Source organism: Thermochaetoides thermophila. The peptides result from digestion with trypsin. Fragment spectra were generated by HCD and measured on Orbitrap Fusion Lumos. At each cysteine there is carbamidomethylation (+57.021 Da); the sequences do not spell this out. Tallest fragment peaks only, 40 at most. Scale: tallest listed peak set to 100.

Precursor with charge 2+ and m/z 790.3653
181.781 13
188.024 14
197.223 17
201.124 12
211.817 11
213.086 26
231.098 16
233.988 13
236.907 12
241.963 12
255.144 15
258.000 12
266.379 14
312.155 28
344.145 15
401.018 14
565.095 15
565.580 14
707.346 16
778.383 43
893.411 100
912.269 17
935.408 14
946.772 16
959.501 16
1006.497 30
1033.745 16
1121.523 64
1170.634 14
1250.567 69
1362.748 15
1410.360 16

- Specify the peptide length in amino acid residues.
  Number of residues: 14.

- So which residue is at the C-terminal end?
  Arginine, written R.

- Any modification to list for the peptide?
  No, there is none to report.

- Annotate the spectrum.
  201.124	internal TV
213.086	b2-H2O
231.098	b2
255.144	y2-NH3
312.155	b3-H2O
344.145	internal VED
707.346	y6
778.383	y7
893.411	y8
1006.497	y9
1121.523	y10
1250.567	y11

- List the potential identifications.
  ETVEDIDAYNASPR
Conf.: 99%
Next best: none found

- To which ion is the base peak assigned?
  The annotation at m/z 893.411 is y8, which stands for the last 8 residues (DAYNASPR), charge 1+.

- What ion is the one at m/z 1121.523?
  The peak at m/z 1121.523 comes from y10, that is, the last 10 residues (DIDAYNASPR), charge 1+.

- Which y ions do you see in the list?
  y6, y7, y8, y9, y10 and y11.

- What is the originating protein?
  Cyclin dependent-like protein (CTHT_0002560, G0RZD3, Chaetomium thermophilum), residues 333 to 346.